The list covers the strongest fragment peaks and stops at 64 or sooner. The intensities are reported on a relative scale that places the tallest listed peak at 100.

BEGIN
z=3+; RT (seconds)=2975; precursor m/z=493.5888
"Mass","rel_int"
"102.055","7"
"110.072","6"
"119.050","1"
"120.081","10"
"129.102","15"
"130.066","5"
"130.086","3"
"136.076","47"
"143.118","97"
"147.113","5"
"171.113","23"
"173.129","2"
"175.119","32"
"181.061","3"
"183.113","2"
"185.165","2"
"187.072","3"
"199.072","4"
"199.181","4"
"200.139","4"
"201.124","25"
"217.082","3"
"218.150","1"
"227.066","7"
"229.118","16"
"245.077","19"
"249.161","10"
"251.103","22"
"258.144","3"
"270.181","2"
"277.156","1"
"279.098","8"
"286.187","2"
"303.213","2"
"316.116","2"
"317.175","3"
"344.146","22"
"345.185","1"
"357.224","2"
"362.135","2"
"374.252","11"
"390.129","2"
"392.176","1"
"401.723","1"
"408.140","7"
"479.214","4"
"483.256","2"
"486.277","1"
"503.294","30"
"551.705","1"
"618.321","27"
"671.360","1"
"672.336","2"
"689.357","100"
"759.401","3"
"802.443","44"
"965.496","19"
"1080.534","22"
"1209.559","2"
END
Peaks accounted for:
175.119  y1 +R
303.213  y2 +K
374.252  y3 +A
503.294  y4 +E
618.321  y5 +D
689.357  y6 +A
345.185  y6^2
802.443  y7 +I
401.723  y7^2
965.496  y8 +Y
483.256  y8^2
1080.534  y9 +D
171.113  b2 +GI
270.181  b3 +V
286.187  y2-NH3
357.224  y3-NH3
672.336  y6-NH3
143.118  a2
187.072  AD internal
200.139  AK internal
201.124  VE-CO internal
217.082  ED-CO internal
227.066  ED-H2O internal
229.118  VE internal
245.077  ED internal
249.161  YI-CO internal
251.103  DY-CO internal
277.156  YI internal
279.098  DY internal
316.116  ADE internal
344.146  VED internal
390.129  EDY-H2O internal
408.140  EDY internal
102.055  imm(E)
136.076  imm(Y)
Matches:
  GIVEDYIADEAKR	99%
Theoretical neutral mass: 1477.7413 Da | Error: +2.2 ppm | Intensity explained: 88% | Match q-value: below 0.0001 | Measured neutral mass: 1477.745 Da | Residues whose order the peaks leave open: G1-I2

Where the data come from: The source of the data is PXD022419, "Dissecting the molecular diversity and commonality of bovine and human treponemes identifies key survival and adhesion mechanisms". The sample: material: cell pellet. Proteolysis was carried out with trypsin. Acquisition instrument: Q Exactive.